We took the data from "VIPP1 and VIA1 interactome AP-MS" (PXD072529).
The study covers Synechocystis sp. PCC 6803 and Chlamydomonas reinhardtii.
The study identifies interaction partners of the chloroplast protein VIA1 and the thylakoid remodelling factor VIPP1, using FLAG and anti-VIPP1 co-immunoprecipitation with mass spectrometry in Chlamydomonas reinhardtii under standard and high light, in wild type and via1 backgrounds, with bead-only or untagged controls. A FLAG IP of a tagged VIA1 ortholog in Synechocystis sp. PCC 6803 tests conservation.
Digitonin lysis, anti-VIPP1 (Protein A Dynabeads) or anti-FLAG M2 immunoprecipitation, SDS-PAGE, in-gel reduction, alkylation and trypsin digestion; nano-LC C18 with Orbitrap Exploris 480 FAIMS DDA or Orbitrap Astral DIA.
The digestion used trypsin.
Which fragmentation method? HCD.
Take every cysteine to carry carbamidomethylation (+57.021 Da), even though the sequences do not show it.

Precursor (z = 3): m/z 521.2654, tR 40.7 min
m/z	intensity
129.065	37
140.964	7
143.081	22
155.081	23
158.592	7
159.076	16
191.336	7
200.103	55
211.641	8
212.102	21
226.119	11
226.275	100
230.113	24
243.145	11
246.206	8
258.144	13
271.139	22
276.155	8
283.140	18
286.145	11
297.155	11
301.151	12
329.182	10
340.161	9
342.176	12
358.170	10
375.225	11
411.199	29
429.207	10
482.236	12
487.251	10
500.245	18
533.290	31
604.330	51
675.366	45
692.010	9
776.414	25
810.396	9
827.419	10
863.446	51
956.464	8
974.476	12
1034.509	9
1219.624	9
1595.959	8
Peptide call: AGAAASAAQSTAASAVEK
Chance of being right: 99%
Theoretical neutral mass: 1560.7744 Da | Mass error: +0.0 ppm | Share of listed intensity explained: 67% | Bonds covered: 13 of 17 | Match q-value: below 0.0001 | Measured neutral mass: 1560.774 Da | Residues whose order the peaks leave open: A1-G2, A8-Q9, S14-A15, E17-K18
Labelled peaks: 276.155 y(2), 375.225 y(3), 533.290 y(5), 604.330 y(6), 675.366 y(7), 776.414 y(8), 863.446 y(9), 129.065 b(2), 200.103 b(3), 271.139 b(4), 342.176 b(5), 429.207 b(6), 500.245 b(7), 258.144 y(2)-H2O, 329.182 y(7)-H2O 2+, 974.476 y(10)-NH3, 487.251 y(10)-H2O 2+, 411.199 b(6)-H2O, 482.236 b(7)-H2O, 243.145 a(4), 143.081 internal-AA, 159.076 internal-AS, 212.102 internal-AAS-H2O, 230.113 internal-AAS, 301.151 internal-AAAS, 358.170 internal-SAAQ